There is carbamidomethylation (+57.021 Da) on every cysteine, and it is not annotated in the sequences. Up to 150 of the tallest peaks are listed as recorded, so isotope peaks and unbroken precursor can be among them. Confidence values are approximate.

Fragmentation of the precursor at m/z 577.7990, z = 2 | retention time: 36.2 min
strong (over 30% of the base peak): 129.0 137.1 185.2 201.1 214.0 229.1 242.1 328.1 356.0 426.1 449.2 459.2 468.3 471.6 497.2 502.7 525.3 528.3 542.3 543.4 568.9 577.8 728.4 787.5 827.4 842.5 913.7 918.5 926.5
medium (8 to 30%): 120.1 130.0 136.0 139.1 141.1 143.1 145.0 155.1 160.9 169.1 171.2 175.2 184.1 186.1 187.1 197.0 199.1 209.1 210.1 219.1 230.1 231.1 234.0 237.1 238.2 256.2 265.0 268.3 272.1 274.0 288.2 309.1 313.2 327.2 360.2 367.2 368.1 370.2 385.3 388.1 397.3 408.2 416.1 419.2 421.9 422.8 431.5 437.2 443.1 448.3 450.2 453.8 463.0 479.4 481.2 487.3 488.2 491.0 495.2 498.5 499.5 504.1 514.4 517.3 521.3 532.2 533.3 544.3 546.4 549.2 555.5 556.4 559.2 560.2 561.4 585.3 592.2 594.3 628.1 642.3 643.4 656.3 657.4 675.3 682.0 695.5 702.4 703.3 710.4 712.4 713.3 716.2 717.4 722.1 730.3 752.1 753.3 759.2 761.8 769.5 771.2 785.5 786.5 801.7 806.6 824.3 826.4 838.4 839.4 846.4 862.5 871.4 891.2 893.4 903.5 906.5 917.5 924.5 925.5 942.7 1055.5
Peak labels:
m/z 155.1: y1 +K(+8.01)
m/z 242.1: y2 +S
m/z 542.3: y5 +ADN
m/z 728.4: y6 +W
m/z 827.4: y7 +V
m/z 926.5: y8 +V
m/z 1055.5: y9 +E
m/z 528.3: y9^2+
m/z 229.1: b2 +VE
m/z 328.1: b3 +V
m/z 137.1: y1-H2O
m/z 201.1: a2
m/z 568.9: p-H2O^2+
Peptide call: VEVVWADNSK(+8.01) (0.99)
Modifications: a heavy SILAC label on K10; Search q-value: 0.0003; Organism: Homo sapiens; Neutral mass: 1153.583 Da; Stretches of unproven order: A6-N8

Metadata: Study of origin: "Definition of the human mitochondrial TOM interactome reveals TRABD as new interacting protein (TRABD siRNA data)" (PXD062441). Sample: Homo sapiens. Sample conditions: strain: HEK293 Flp-In T-REx; material: whole cell lysate; medium: SILAC DMEM high glucose with 10% dialyzed FBS; time: 72 h after siRNA transfection; silac mix: TRABD siRNA versus non-targeting siRNA. Enzymatic digestion was performed using trypsin. Acquisition: HCD on Orbitrap Ascend. Low-resolution MS/MS; allow 0.5 m/z on fragment masses.